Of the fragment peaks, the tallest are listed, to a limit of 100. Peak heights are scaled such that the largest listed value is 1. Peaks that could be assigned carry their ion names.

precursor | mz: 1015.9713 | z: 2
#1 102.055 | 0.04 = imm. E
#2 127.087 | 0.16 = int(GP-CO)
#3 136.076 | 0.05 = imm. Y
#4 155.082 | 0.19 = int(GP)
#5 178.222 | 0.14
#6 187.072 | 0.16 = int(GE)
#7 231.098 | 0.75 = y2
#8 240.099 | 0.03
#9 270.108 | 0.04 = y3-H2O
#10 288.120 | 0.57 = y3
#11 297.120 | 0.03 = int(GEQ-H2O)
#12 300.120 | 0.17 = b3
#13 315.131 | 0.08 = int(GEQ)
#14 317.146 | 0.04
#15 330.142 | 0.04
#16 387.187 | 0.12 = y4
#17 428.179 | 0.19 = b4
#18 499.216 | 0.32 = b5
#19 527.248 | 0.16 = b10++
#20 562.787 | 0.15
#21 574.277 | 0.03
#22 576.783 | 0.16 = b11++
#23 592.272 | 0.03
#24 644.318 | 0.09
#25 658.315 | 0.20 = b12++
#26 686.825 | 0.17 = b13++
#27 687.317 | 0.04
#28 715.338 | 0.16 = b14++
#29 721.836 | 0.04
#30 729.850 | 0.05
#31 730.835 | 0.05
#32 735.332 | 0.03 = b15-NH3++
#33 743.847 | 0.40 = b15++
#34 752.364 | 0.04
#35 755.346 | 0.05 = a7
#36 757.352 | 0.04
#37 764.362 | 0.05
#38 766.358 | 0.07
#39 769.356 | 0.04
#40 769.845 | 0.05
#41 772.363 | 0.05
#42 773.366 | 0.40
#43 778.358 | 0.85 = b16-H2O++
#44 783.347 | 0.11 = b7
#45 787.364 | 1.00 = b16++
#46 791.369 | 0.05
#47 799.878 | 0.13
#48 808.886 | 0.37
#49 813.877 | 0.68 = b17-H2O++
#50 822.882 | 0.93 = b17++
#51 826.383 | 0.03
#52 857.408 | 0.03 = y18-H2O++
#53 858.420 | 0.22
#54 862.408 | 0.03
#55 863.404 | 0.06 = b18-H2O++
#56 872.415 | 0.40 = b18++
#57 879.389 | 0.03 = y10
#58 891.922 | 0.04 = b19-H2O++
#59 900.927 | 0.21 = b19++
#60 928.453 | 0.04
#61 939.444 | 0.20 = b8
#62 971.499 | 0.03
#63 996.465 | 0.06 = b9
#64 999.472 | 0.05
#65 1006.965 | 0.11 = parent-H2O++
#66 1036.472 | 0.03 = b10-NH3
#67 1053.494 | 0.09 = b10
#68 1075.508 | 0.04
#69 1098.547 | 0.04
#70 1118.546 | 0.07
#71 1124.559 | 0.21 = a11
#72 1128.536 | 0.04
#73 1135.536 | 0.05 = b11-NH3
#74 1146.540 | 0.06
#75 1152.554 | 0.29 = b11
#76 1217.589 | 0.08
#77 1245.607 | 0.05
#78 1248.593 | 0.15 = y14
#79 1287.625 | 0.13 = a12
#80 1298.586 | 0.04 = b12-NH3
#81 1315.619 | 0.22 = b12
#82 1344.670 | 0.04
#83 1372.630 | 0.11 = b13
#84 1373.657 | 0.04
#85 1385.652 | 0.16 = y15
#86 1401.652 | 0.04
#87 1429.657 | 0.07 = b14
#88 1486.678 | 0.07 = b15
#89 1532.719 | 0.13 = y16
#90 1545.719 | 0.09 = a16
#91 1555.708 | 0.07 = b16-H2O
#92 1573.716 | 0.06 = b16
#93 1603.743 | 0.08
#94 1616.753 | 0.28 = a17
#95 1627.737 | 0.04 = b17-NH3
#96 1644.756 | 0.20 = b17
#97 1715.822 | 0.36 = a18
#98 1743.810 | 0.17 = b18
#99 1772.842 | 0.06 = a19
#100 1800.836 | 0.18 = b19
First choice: [+42.0106]-AGEQAFHRGGVYGGGSAVGPD (prob. 0.99)
PTMs: acetylation on the N-terminus
Calculated monoisotopic mass: 2029.9242 Da
Error: +1.9 ppm
Explained intensity: 80%
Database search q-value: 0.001
Precursor neutral mass: 2029.928 Da

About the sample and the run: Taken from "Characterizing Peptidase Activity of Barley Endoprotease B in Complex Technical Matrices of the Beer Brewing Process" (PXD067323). Species listed for the study: Hordeum vulgare subsp. vulgare and Komagataella phaffii. Sample preparation did not include digestion with a protease. Data were collected with HCD fragmentation on Orbitrap Fusion Lumos.